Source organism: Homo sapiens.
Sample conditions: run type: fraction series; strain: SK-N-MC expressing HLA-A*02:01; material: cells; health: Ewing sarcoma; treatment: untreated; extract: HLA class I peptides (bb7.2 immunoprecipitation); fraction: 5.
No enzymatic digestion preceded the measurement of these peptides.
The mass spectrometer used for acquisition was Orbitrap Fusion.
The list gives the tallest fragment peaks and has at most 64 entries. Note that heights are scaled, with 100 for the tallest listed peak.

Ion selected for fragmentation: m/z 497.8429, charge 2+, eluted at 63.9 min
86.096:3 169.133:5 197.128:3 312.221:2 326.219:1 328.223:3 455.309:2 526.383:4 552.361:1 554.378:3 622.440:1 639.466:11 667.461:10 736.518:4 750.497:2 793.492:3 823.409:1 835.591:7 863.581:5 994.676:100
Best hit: RLGKVIPVL - 90%
Precursor error: +1.4 ppm | Intensity explained: 86% | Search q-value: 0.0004 | From protein: S100P-binding protein (S100PBP, Q96BU1) | Residues: 294-302 | Taxon: Homo sapiens | Neutral mass: 993.671 Da
Fragment annotation: y3 (328.223), b4 (455.309), b5 (554.378), b6 (667.461), b8 (863.581), a5 (526.383), a6 (639.466), a8 (835.591), prec (994.676), Imm-L/I (86.096)